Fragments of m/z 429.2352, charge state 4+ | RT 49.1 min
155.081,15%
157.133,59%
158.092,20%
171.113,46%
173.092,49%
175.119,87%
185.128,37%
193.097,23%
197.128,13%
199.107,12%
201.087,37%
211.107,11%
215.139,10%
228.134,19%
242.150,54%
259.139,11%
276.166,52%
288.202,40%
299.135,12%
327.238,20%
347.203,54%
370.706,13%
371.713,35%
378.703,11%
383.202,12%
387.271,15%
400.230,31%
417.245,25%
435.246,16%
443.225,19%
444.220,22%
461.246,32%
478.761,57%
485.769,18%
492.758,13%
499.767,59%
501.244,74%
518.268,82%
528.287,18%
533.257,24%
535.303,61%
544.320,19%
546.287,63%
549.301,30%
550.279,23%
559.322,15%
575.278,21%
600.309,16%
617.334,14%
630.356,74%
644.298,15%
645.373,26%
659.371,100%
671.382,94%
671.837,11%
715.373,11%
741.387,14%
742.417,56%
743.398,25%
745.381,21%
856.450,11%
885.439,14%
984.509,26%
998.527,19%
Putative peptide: IGAIKDRDEVVGNATR - 0.99
Formula: C71H124N24O25 | Precursor mass error: -3.1 ppm | Bonds covered: 10 of 15 | Protein: Protein RecA (recA, Q5LRU0) | Position in protein: 232-247 | Organism: Ruegeria pomeroyi | Residues whose order the peaks leave open: I1-G2, I4-D8
Labelled peaks:
m/z 158.092: y1-NH3
m/z 171.113: b2
m/z 175.119: y1
m/z 242.150: b3
m/z 259.139: y2-NH3
m/z 276.166: y2
m/z 347.203: y3
m/z 400.230: int(KDR)
m/z 435.246: b8(2+)
m/z 444.220: y4-NH3
m/z 461.246: y4
m/z 499.767: b9(2+)
m/z 501.244: y5-NH3
m/z 518.268: y5
m/z 549.301: b10(2+)
m/z 550.279: y10-NH3(2+)
m/z 600.309: y6-NH3
m/z 617.334: y6
m/z 671.837: y12-NH3(2+)
m/z 998.527: b9

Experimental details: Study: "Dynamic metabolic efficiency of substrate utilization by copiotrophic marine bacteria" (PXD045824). The study covers Alteromonas macleodii and Ruegeria pomeroyi DSS-3. Sample details: strain: DSS-3; material: cells; medium: acetate. The proteins were cleaved with trypsin. The measurements were made on Orbitrap Fusion.